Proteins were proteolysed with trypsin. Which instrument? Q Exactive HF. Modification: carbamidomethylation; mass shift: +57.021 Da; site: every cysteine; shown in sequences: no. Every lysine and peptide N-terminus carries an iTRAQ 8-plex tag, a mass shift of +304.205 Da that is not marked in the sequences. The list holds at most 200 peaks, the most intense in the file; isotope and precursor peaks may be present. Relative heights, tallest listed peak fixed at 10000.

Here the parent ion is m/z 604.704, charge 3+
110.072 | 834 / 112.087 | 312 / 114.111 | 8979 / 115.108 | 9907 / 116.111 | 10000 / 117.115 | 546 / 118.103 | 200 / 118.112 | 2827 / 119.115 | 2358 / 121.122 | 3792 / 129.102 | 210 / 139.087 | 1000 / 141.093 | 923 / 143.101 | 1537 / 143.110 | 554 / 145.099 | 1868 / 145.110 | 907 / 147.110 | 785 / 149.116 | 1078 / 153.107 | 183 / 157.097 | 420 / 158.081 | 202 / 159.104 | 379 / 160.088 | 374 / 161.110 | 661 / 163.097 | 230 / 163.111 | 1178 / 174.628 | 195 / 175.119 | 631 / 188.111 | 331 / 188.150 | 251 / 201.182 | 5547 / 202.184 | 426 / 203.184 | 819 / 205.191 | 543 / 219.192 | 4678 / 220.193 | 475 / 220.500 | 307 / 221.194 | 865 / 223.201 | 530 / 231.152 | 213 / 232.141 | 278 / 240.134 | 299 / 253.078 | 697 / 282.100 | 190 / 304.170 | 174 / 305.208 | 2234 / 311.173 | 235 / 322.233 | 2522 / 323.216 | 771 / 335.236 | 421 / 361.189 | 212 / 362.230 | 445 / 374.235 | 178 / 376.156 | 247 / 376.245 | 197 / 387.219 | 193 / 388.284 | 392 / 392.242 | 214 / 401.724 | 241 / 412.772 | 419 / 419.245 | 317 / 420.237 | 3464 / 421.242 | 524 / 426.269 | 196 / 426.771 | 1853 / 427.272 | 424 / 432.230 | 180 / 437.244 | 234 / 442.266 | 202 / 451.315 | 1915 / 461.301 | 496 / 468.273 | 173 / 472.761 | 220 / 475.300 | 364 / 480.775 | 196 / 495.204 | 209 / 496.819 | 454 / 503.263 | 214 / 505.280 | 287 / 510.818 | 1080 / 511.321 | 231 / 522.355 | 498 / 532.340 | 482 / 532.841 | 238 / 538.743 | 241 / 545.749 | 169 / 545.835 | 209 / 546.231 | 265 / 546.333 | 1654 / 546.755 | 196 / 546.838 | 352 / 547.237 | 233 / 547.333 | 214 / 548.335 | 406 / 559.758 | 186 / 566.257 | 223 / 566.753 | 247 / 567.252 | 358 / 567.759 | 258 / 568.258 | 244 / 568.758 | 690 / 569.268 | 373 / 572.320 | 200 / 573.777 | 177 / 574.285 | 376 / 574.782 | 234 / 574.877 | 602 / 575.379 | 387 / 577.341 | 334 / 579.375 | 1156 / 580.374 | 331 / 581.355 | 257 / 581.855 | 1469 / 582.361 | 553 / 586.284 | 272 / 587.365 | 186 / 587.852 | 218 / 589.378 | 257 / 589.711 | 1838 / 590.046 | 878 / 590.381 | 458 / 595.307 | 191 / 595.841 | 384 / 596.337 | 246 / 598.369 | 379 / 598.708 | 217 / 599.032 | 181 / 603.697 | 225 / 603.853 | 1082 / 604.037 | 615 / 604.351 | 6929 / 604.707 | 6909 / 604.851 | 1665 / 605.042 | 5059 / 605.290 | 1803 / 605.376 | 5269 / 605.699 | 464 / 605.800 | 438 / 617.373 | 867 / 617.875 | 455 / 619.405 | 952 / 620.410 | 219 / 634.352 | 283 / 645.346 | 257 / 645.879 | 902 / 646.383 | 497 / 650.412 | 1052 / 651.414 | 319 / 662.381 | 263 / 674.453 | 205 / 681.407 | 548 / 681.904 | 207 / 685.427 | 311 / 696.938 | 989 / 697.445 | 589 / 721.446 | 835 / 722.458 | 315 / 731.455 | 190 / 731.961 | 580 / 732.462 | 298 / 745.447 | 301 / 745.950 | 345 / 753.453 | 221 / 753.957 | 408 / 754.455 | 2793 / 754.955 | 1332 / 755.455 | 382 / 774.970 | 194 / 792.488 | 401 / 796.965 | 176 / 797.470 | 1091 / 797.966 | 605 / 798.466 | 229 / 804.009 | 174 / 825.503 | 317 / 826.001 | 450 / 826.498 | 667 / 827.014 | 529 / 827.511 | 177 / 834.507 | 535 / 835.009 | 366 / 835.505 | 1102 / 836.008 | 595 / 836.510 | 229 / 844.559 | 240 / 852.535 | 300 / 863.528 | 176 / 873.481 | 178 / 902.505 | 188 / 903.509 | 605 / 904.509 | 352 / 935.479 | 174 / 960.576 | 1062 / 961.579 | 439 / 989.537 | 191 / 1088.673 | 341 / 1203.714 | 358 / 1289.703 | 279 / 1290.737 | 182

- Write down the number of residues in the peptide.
  10 residues long.

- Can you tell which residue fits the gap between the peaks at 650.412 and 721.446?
  Between the peaks lies a gap of 71.034, matching alanine (A), for which the residue mass is 71.037.

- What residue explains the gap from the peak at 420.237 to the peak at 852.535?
  The residue mass of lysine (K) with an iTRAQ 8-plex tag is 432.300, which matches the gap of 432.298.

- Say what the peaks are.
  451.315 y1+ +K, 522.355 y2+ +A, 579.375 y3+ +G, 650.412 y4+ +A, 721.446 y5+ +A, 792.488 y6+ +A, 863.528 y7+ +A, 960.576 y8+ +P, 696.938 y9++ +K, 420.237 b1+ +D, 852.535 b2+ +K, 426.771 b2++, 475.300 b3++ +P, 510.818 b4++ +A, 546.333 b5++ +A, 581.855 b6++ +A, 617.373 b7++ +A, 1290.737 b8+ +G, 645.879 b8++, 681.407 b9++ +A, 835.505 b2-NH3+, 392.242 a1+, 599.032 precursor-NH3+++, 604.707 precursor+++, 240.134 internal PAA, 311.173 internal PAAA, 114.111 reporter ion, 115.108 reporter ion, 116.111 reporter ion, 117.115 reporter ion, 118.103 reporter ion, 118.112 reporter ion, 119.115 reporter ion, 121.122 reporter ion, 421.242 b1+ isotope, 427.272 b2++ isotope, 511.321 b4++ isotope, 546.838 b5++ isotope, 580.374 y3+ isotope, 582.361 b6++ isotope, 605.042 precursor+++ isotope, 605.376 precursor+++ 2nd isotope, 617.875 b7++ isotope, 646.383 b8++ isotope, 651.414 y4+ isotope, 681.904 b9++ isotope, 697.445 y9++ isotope, 836.510 b2-NH3+ isotope, 961.579 y8+ isotope

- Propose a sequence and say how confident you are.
  DKPAAAAGAK
Estimated confidence: 99%

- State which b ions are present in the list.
  b1, b2, b3, b4, b5, b6, b7, b8 and b9.

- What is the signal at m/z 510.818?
  m/z 510.818 is assigned as b4++, that is, the first 4 residues (DKPA), charge 2+.